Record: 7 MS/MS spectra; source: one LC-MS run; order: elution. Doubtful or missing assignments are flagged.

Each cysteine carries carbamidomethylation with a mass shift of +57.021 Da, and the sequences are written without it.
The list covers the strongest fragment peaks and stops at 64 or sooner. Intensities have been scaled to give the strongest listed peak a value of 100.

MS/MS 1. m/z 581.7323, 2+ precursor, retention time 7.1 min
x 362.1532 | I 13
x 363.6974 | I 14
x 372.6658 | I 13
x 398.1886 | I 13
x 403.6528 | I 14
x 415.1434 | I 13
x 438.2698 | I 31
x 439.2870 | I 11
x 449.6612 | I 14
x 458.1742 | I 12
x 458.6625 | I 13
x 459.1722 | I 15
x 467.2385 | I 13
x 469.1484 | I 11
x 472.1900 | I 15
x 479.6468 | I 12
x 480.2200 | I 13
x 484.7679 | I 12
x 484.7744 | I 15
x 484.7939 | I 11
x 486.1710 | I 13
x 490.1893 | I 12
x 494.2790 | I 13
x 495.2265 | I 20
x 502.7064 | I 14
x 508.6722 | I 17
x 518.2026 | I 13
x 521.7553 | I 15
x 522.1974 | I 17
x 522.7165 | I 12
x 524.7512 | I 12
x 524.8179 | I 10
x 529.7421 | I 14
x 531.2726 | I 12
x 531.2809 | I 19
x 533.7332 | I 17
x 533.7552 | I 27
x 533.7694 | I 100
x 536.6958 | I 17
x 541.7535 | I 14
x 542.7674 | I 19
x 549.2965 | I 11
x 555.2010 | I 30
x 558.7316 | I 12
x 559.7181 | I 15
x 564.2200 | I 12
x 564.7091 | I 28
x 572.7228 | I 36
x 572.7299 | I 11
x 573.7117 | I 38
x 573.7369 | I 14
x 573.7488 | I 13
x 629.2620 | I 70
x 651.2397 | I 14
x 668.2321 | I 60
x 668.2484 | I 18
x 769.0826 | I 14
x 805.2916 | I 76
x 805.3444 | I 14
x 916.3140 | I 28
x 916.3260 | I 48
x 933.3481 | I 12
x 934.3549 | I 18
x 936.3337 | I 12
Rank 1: TQQHYY[+79.9663]DK
Conf.: 0.65
Competing matches: TQQHY[+79.9663]YDK (confidence 0.30)
Same sequence; the site is what is uncertain.
Assignments (top candidate): 458.1742 is y6-H2O++, 458.6625 is y6-NH3++, 467.2385 is a4, 495.2265 is b4, 508.6722 is b7++, 522.1974 is y7-H2O++, 572.7299 is prec-H2O++, 668.2321 is y4, 805.2916 is y5, 916.3260 is y6-NH3, 933.3481 is y6

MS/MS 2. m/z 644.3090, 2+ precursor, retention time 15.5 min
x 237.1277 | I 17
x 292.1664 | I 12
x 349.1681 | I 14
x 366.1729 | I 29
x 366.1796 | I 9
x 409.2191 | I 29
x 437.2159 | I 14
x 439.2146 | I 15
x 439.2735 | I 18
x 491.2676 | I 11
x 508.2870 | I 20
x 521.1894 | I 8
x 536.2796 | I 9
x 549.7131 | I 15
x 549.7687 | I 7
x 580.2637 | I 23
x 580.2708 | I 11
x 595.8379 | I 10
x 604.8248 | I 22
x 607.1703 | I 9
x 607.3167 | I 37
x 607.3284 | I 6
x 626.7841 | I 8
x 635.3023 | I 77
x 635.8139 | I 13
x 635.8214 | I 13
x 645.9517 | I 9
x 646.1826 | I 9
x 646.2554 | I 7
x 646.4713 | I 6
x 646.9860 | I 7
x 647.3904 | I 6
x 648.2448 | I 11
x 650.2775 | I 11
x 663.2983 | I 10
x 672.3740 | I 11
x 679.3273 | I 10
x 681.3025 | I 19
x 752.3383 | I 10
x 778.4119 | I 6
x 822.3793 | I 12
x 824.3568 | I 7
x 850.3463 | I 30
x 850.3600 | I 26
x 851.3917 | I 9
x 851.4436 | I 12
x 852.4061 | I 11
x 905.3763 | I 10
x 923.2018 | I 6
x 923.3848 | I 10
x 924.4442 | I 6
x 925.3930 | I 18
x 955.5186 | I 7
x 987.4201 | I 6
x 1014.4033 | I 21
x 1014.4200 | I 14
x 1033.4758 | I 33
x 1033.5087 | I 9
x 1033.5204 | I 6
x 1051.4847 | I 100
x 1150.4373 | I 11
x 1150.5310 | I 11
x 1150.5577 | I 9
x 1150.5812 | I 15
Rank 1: HVEAVAY[+79.9663]YKK
Conf.: 0.80
Competing matches: HVEAVAYY[+79.9663]KK (confidence 0.20)
Same sequence; the site is what is uncertain.
Assignments (top candidate): 366.1796 is b3, 409.2191 is a4, 437.2159 is b4, 508.2870 is a5, 536.2796 is b5, 607.3167 is b6, 635.3023 is prec-H2O++, 681.3025 is y4, 752.3383 is y5, 850.3463 is b7, 851.3917 is y6, 1033.4758 is y8-H2O, 1051.4847 is y8, 1150.5577 is y9

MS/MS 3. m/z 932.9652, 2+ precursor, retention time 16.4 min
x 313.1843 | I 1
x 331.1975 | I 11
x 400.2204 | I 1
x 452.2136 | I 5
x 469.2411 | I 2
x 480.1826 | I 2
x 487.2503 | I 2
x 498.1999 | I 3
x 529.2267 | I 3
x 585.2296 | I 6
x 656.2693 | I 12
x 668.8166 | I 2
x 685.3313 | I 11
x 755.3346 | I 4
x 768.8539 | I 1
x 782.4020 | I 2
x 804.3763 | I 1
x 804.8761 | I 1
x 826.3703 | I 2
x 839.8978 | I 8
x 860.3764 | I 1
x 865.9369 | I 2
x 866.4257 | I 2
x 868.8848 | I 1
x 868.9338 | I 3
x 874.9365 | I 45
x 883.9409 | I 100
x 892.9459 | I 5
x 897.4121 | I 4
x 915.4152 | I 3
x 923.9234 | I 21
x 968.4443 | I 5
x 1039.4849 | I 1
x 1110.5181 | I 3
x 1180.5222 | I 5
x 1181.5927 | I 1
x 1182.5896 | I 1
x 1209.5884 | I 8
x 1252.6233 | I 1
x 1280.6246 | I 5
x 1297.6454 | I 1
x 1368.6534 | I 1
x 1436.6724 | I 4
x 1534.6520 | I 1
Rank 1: LDLENAVLM[+15.9949]QELMAMK
Conf.: 0.25
Competing matches: LDLENAVLMQELM[+15.9949]AMK (confidence 0.20); LDLENAVLMQELMAM[+15.9949]K (confidence 0.15)
Same sequence; the site is what is uncertain.
Assignments (top candidate): 1110.5181 is y9, 1209.5884 is y10, 1280.6246 is y11, 1368.6534 is b12-NH3

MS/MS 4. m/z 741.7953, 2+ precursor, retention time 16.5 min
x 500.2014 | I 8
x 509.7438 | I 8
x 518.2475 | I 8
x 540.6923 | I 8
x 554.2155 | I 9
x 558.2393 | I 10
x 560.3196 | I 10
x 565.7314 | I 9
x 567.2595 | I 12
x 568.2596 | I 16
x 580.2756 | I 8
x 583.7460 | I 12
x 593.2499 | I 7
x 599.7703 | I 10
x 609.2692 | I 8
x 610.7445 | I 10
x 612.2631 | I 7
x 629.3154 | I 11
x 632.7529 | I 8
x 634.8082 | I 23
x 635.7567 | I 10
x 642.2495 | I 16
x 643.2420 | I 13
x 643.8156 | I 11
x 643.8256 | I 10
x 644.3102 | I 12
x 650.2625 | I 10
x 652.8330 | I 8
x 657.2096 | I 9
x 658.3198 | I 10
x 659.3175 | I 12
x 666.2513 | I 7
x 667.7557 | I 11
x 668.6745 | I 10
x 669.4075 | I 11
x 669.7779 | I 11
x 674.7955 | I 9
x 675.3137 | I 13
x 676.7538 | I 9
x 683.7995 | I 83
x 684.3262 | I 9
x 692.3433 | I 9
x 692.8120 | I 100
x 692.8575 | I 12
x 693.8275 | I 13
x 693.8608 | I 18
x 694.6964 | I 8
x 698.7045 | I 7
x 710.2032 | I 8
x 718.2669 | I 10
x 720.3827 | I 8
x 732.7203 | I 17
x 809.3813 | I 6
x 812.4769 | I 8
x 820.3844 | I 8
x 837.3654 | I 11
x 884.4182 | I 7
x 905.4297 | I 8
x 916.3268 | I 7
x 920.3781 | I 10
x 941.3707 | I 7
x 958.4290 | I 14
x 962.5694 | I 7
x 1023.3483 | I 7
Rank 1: LSS[+79.9663]AGPRS[+79.9663]PYCK
Conf.: 0.30
Competing matches: LS[+79.9663]SAGPRS[+79.9663]PYCK (confidence 0.15); LS[+79.9663]S[+79.9663]AGPRSPYCK (confidence 0.05)
Same sequence; the site is what is uncertain.
Assignments (top candidate): 558.2393 is y9++, 567.2595 is y4, 676.7538 is y11-NH3++, 692.8120 is prec-H3PO4++, 916.3268 is b8

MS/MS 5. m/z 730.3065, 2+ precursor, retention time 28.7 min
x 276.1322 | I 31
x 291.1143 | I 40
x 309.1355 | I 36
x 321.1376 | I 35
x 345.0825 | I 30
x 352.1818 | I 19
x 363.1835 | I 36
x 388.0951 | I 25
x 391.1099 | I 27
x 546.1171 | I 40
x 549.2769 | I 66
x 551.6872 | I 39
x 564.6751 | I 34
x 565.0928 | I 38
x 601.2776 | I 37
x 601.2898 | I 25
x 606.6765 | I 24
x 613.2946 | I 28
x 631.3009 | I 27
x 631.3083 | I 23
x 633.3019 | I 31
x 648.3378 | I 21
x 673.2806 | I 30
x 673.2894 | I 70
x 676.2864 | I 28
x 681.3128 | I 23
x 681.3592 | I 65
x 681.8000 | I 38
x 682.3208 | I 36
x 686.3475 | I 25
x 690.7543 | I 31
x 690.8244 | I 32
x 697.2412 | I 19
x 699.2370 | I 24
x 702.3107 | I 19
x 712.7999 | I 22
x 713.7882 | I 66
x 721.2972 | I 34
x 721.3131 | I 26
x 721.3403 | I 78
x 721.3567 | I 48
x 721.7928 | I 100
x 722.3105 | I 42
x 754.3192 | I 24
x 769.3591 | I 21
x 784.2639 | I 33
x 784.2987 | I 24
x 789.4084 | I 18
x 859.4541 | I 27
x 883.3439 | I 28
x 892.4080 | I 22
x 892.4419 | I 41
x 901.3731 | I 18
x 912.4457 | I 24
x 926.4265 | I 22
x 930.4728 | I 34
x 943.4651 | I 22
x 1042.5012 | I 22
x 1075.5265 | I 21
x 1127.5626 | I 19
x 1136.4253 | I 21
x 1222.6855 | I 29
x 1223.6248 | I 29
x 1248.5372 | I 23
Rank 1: NPIDHVSFY[+79.9663]CK
Conf.: 0.90
Assignments: 673.2894 is y10++, 681.3128 is prec-H3PO4++, 697.2412 is y4, 721.2972 is prec-H2O++, 721.7928 is prec-NH3++, 784.2639 is y5, 883.3439 is y6, 892.4419 is b8-H2O, 1136.4253 is b9-NH3

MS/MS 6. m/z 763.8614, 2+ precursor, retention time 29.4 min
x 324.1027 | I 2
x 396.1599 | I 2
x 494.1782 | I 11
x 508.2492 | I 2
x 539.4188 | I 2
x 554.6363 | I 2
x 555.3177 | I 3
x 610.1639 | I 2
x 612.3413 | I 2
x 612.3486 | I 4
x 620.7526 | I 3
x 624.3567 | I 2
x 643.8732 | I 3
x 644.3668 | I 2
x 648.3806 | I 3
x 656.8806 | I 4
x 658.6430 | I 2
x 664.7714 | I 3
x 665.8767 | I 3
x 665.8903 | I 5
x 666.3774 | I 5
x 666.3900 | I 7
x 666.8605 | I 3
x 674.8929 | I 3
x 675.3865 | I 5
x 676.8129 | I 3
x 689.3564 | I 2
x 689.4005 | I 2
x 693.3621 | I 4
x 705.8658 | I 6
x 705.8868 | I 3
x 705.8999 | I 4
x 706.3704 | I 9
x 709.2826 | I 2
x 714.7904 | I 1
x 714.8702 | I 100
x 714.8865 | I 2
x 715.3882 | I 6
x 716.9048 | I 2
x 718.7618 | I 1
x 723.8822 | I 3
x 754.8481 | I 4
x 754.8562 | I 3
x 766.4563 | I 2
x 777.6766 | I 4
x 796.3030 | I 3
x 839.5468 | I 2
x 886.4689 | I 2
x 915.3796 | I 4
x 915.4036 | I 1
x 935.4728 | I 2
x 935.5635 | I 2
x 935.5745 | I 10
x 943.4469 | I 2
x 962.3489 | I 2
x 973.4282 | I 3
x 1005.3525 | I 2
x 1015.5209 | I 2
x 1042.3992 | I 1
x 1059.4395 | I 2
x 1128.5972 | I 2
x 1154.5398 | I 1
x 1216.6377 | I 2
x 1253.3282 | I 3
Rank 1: RS[+79.9663]TS[+79.9663]PIIGSPPVR
Conf.: 0.75
Competing matches: RST[+79.9663]S[+79.9663]PIIGSPPVR (confidence 0.20)
Same sequence; the site is what is uncertain.
Assignments (top candidate): 324.1027 is b2, 494.1782 is b4-H3PO4, 555.3177 is y5, 612.3486 is y6, 676.8129 is b12++, 714.8702 is prec-H3PO4++, 754.8562 is prec-H2O++, 915.3796 is b7, 935.5635 is y9, 1042.3992 is b9-NH3, 1059.4395 is b9

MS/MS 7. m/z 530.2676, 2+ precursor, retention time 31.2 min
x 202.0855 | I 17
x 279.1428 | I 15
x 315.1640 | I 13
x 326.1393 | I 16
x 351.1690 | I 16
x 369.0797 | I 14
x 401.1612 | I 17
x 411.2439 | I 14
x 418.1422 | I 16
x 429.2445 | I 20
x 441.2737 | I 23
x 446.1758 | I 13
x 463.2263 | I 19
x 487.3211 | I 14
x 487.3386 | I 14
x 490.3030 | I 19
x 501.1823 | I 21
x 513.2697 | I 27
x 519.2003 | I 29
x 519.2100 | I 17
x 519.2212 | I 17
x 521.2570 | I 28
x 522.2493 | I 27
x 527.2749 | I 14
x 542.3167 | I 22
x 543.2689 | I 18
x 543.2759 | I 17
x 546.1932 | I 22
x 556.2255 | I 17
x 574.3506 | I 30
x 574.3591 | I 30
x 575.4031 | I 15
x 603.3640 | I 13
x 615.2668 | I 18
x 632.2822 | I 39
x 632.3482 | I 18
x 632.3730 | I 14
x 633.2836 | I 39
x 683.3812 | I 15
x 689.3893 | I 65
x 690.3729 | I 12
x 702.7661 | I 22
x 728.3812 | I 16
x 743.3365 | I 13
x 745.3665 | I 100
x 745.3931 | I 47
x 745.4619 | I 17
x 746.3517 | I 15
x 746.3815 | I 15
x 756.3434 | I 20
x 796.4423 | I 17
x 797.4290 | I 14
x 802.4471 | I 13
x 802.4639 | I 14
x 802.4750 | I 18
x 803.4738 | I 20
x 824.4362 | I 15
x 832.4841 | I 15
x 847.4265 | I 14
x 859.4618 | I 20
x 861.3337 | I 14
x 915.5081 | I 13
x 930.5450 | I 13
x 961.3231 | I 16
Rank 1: NSIILTY[+79.9663]R
Conf.: 0.99
Assignments: 202.0855 is b2, 315.1640 is b3, 418.1422 is y2, 501.1823 is y3-H2O, 519.2003 is y3, 521.2570 is prec-H2O++, 632.2822 is y4, 745.3665 is y5

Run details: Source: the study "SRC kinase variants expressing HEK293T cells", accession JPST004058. The sample under study is from Homo sapiens. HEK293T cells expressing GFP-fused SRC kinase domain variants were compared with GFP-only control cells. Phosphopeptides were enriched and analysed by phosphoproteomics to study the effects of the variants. Experimental condition: strain: HEK293T; material: cell lysate; extract: TiO2 phosphopeptide enrichment. The peptides come from proteins digested with trypsin.